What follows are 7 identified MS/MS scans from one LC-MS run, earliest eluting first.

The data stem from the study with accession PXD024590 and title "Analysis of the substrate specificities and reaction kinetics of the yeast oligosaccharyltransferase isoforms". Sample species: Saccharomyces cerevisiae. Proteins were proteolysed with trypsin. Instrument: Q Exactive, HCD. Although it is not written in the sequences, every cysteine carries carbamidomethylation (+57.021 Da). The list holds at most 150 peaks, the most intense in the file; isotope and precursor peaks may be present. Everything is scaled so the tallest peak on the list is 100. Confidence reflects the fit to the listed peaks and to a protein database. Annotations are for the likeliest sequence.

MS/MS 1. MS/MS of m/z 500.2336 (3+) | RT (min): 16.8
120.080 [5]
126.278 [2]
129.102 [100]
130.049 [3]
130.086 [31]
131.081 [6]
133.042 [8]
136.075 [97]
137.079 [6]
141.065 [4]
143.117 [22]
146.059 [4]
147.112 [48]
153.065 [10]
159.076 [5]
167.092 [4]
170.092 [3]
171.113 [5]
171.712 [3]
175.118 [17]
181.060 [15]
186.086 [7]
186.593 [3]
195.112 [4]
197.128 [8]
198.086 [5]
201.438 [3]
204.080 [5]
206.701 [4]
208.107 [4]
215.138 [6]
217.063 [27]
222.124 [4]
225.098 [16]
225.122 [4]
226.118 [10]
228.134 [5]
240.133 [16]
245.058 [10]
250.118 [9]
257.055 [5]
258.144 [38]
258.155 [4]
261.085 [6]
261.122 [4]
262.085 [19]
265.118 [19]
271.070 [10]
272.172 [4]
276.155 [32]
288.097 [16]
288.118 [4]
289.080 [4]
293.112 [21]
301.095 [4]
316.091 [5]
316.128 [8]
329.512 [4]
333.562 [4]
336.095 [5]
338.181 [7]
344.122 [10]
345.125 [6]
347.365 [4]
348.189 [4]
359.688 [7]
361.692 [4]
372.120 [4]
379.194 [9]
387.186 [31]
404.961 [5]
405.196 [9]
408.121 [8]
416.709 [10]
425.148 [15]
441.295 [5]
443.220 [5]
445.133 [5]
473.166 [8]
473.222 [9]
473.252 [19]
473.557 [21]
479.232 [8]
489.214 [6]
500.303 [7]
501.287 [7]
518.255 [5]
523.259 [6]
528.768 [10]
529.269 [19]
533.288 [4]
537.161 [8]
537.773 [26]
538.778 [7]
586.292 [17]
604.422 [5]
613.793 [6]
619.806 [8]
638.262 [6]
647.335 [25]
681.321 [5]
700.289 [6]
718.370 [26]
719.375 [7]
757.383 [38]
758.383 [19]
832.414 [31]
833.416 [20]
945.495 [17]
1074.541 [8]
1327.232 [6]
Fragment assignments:
129.102 y1-H2O
130.086 y1-NH3
136.075 Y immonium
137.079 Y immonium M+1
147.112 y1
186.086 NA internal
198.086 b2-CH4SO
228.134 LN internal
245.058 b2-NH3
258.144 y2-H2O
262.085 b2
265.118 YE-CO internal
276.155 y2
293.112 YE internal
359.688 y6^2+
387.186 y3-H2O
405.196 y3
408.121 b3-NH3
416.709 y7^2+
425.148 b3
443.220 ANKE internal
473.252 y8^2+
528.768 y9-H2O^2+
533.288 y4
537.161 b4-NH3
537.773 y9^2+
647.335 y5
718.370 y6
719.375 y6 M+1
832.414 y7
833.416 y7 M+1
945.495 y8
1074.541 y9
Potential peptides:
1. M(ox)NYELNANKEEK: 99%

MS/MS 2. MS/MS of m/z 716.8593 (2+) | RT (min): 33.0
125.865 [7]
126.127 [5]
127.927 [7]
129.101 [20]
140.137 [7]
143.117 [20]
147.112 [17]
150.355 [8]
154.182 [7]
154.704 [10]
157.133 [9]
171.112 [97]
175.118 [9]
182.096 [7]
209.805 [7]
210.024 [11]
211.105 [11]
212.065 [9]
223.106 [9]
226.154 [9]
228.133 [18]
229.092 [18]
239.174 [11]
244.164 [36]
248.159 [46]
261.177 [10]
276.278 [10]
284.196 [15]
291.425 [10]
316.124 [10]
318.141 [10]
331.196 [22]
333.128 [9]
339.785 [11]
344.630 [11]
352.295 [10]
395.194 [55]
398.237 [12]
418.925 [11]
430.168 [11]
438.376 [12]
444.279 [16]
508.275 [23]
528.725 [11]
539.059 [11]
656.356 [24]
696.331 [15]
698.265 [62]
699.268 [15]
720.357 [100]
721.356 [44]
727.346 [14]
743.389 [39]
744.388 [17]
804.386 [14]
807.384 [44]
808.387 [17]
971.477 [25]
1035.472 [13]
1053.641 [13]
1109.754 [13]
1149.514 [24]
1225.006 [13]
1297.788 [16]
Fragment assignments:
129.101 y1-H2O
143.117 a2
147.112 y1
171.112 b2
228.133 LN internal
229.092 NN internal
248.159 y2
284.196 b3
316.124 NNS internal
331.196 y3-CH4SO
395.194 y3
398.237 b4
430.168 NNNS internal
444.279 y4-CH4SO
508.275 y4
656.356 y6-CH4SO
696.331 b7-NH3
720.357 y6
721.356 y6 M+1
743.389 y7-CH4SO
744.388 y7-CH4SO M+1
807.384 y7
808.387 y7 M+1
971.477 y9-CH4SO
1035.472 y9
1149.514 y10
Potential peptides:
1. VALNNNSPDIM(ox)TK: 99%

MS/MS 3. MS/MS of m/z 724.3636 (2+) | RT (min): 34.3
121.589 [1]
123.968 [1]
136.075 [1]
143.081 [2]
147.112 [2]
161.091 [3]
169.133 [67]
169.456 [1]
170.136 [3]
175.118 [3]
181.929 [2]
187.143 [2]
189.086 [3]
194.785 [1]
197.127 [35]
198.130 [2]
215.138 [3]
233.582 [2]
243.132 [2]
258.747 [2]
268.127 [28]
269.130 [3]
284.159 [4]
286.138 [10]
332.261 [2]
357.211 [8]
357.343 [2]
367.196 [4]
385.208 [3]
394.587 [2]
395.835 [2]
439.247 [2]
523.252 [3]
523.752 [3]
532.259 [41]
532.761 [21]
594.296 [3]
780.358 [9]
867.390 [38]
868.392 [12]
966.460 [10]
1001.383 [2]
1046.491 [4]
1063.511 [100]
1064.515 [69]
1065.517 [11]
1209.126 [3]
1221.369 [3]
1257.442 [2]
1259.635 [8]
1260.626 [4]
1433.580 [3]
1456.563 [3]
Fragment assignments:
136.075 Y immonium
161.091 a2
169.133 PV-CO internal
170.136 PV-CO internal M+1
175.118 y1
189.086 b2
197.127 PV internal
198.130 PV internal M+1
268.127 b3-H2O
269.130 b3-H2O M+1
284.159 PVS internal
286.138 b3
357.211 a4
367.196 b4-H2O
385.208 b4
523.252 y9-H2O^2+
523.752 y9-H2O^2+ M+1
532.259 y9^2+
532.761 y9^2+ M+1
594.296 y4
780.358 y6
867.390 y7
868.392 y7 M+1
966.460 y8
1046.491 y9-NH3
1063.511 y9
1064.515 y9 M+1
1065.517 y9 M+2
1259.635 y11
Potential peptides:
1. STPVPVSGEYQQR: 99%

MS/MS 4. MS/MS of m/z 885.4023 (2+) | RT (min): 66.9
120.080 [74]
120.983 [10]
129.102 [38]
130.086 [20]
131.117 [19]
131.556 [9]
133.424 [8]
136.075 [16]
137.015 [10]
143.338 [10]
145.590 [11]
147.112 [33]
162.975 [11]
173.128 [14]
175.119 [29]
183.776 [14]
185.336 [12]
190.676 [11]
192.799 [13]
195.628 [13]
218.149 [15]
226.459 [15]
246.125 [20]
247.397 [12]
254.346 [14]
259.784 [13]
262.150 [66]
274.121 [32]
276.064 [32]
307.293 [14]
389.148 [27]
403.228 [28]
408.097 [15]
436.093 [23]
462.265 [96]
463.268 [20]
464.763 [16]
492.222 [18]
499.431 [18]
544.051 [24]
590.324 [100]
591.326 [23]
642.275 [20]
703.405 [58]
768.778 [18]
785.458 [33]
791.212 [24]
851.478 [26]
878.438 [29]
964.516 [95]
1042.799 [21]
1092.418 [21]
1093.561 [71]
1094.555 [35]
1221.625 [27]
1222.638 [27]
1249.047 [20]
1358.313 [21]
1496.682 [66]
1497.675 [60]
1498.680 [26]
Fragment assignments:
120.080 F immonium
175.119 y1
246.125 a2
262.150 y2
274.121 b2
276.064 CD internal
389.148 b3
436.093 CDC internal
462.265 y4
463.268 y4 M+1
590.324 y5
591.326 y5 M+1
703.405 y6
964.516 y8
1093.561 y9
1094.555 y9 M+1
1221.625 y10
1222.638 y10 M+1
1496.682 y12
1497.675 y12 M+1
1498.680 y12 M+2
Potential peptides:
1. ICDCQENFIQSLSR: 99%

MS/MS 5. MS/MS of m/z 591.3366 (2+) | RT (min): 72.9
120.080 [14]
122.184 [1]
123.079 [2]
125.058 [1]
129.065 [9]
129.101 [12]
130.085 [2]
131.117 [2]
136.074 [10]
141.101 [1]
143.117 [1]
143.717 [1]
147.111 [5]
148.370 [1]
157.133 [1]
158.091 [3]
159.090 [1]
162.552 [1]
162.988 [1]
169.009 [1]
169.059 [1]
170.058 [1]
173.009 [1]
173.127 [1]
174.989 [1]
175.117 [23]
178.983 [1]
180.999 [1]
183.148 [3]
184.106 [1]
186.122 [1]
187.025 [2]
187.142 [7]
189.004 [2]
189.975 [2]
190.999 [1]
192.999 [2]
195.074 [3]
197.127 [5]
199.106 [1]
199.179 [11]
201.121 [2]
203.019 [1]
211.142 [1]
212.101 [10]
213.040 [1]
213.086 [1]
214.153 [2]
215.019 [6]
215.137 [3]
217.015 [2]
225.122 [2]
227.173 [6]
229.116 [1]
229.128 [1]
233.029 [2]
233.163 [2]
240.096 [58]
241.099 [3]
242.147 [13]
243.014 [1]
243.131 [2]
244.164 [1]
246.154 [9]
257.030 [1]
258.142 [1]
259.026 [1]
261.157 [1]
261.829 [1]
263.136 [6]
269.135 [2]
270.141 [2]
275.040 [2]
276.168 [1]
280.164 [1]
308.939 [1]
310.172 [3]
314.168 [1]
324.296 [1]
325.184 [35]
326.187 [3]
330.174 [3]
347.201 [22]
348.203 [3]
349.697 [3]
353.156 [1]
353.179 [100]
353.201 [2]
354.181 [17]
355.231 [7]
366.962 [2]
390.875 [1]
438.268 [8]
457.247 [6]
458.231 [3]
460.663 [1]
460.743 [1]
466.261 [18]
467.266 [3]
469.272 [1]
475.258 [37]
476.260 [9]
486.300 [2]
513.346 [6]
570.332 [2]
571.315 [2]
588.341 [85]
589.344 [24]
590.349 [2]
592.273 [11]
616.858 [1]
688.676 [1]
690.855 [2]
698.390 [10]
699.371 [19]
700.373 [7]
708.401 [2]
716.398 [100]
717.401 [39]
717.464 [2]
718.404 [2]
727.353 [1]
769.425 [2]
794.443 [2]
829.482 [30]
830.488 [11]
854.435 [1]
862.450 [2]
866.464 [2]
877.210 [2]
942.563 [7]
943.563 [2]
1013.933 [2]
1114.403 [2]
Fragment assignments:
158.091 y1-NH3
175.117 y1
199.179 LL-CO internal
212.101 a2
214.153 QL-CO internal
227.173 LL internal
229.128 y2-NH3
240.096 b2
241.099 b2 M+1
242.147 QL internal
246.154 y2
325.184 a3
326.187 a3 M+1
330.174 y3-NH3
347.201 y3
348.203 y3 M+1
349.697 y6-H2O^2+
353.179 b3
354.181 b3 M+1
355.231 QLL internal
438.268 a4
457.247 y4-H2O
458.231 y4-NH3
466.261 b4
467.266 b4 M+1
475.258 y4
476.260 y4 M+1
570.332 y5-H2O
571.315 y5-NH3
588.341 y5
589.344 y5 M+1
590.349 y5 M+2
698.390 y6-H2O
699.371 y6-NH3
700.373 y6-NH3 M+1
716.398 y6
717.401 y6 M+1
718.404 y6 M+2
829.482 y7
830.488 y7 M+1
942.563 y8
943.563 y8 M+1
Potential peptides:
1. (pyro)-QQLLQLQTAR: 99%

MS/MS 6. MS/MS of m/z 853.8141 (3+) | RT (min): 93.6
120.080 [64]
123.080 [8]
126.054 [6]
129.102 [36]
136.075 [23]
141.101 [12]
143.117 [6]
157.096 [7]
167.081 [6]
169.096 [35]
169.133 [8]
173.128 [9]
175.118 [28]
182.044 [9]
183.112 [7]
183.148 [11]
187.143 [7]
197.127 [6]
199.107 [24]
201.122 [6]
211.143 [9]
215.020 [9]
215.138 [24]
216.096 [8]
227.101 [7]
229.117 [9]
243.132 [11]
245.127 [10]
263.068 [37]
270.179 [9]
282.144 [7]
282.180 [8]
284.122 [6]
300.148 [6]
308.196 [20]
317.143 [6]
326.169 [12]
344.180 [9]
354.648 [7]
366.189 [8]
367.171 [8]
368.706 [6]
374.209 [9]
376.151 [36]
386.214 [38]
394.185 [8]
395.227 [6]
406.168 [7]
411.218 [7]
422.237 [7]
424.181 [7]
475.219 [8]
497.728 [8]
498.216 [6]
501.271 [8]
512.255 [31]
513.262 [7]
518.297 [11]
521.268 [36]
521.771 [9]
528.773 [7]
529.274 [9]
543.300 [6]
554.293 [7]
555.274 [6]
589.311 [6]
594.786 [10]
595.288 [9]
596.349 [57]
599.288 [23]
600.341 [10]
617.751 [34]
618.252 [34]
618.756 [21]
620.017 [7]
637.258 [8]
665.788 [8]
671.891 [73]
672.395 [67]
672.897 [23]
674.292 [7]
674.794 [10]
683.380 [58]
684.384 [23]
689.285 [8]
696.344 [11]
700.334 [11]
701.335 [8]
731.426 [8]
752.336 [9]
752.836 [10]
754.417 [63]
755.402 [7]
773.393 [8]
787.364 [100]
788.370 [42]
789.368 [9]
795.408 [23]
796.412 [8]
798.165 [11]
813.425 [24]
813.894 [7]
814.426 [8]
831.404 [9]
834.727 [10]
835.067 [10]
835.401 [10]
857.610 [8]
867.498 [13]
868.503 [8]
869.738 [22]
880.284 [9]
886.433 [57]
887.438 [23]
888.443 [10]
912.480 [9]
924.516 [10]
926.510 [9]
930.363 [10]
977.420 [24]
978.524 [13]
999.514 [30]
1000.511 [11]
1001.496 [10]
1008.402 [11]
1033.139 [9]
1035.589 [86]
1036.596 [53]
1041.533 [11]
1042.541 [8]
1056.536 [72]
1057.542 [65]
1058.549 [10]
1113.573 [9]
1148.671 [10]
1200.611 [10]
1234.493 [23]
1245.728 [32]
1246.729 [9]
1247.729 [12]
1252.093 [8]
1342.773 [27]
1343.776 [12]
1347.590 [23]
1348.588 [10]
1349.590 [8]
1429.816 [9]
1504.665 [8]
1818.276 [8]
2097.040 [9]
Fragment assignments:
120.080 F immonium
175.118 y1
215.138 a2
243.132 b2
282.144 SPP internal
282.180 LPA internal
308.196 PPL internal
317.143 TNT internal
326.169 b3-H2O
344.180 b3
368.706 y7-H2O^2+
386.214 y3
395.227 ISPP internal
422.237 PIPN internal
518.297 y10^2+
596.349 y5
671.891 y13^2+
672.395 y13^2+ M+1
672.897 y13^2+ M+2
683.380 y6
684.384 y6 M+1
754.417 y7
773.393 b7
867.498 y8
868.503 y8 M+1
999.514 b9-H2O
1000.511 b9-H2O M+1
1035.589 y10
1036.596 y10 M+1
1113.573 b10-NH3
1148.671 y11
1200.611 b11-NH3
1245.728 y12
1246.729 y12 M+1
1247.729 y12 M+2
1342.773 y13
1343.776 y13 M+1
1429.816 y14
Potential peptides:
1. IETLTNTPFISPPLPAIASPIPNR: 99%

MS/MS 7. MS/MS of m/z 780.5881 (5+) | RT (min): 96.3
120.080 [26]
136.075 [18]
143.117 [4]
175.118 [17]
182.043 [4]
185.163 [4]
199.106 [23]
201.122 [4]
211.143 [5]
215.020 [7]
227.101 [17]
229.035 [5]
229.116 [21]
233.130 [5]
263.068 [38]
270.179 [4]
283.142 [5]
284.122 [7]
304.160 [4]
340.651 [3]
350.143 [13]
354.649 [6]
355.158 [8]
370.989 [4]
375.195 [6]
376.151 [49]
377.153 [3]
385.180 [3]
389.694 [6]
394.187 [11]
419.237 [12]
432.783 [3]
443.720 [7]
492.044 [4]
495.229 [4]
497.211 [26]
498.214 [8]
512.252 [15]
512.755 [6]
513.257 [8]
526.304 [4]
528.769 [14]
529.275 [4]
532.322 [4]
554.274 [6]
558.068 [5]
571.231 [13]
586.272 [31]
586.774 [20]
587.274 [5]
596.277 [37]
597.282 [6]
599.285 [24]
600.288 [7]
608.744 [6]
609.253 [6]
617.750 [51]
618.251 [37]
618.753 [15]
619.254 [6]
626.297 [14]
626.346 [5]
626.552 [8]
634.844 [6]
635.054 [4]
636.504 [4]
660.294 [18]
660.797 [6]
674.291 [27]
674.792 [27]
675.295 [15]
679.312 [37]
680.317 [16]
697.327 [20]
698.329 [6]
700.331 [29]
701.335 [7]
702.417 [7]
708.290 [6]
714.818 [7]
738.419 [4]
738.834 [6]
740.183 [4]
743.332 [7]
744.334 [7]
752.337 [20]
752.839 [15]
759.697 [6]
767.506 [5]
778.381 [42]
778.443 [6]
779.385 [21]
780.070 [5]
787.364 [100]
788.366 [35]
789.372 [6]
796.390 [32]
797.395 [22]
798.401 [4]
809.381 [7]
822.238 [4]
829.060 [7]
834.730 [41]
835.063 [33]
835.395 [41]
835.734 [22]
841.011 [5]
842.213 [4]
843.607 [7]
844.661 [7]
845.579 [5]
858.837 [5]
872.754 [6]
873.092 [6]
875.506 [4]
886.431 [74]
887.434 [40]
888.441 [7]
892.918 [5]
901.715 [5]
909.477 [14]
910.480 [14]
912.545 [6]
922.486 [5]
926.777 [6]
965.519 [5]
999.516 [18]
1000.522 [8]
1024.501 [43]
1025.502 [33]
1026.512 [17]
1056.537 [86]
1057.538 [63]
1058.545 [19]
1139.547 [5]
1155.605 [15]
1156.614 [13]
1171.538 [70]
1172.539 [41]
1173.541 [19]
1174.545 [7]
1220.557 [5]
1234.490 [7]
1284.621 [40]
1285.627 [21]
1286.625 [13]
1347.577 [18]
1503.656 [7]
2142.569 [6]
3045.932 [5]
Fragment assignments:
120.080 F immonium
136.075 Y immonium
175.118 y1
199.106 PE-CO internal
201.122 VT internal
211.143 LP internal
227.101 PE internal
229.116 LD internal
263.068 DM(ox) internal
270.179 LVG internal
284.122 PEG internal
304.160 y2
340.651 b6-NH3^2+
350.143 b3
355.158 PEGA internal
375.195 y3
376.151 LDM(ox) internal
377.153 LDM(ox) internal M+1
385.180 y7-H2O^2+
389.694 b7-H2O^2+
394.187 y7^2+
443.720 y8^2+
495.229 y4-NH3
497.211 b4
498.214 b4 M+1
512.252 y4
513.257 y4 M+1
528.769 y10^2+
529.275 y10^2+ M+1
571.231 PEGATD internal
586.272 b10^2+
586.774 b10^2+ M+1
587.274 b10^2+ M+2
596.277 b5
597.282 b5 M+1
599.285 y5
600.288 y5 M+1
634.844 y12^2+
679.312 b6-H2O
680.317 b6-H2O M+1
697.327 b6
698.329 b6 M+1
700.331 y6
701.335 y6 M+1
778.381 b7-H2O
779.385 b7-H2O M+1
787.364 y7
788.366 y7 M+1
789.372 y7 M+2
796.390 b7
797.395 b7 M+1
798.401 b7 M+2
834.730 y23^3+
835.063 y23^3+ M+1
835.395 y23^3+ M+2
835.734 y23^3+ M+3
886.431 y8
887.434 y8 M+1
888.441 y8 M+2
909.477 b8
910.480 b8 M+1
999.516 y9
1000.522 y9 M+1
1024.501 b9
1025.502 b9 M+1
1026.512 b9 M+2
1056.537 y10
1057.538 y10 M+1
1058.545 y10 M+2
1155.605 y11
1156.614 y11 M+1
1171.538 b10
1172.539 b10 M+1
1173.541 b10 M+2
1174.545 b10 M+3
1284.621 b11
1285.627 b11 M+1
1286.625 b11 M+2
Potential peptides:
1. (pyro)-QTHFVTVLDM(ox)LLPEGATDHYFTDLVGLVSTSHAER: 99%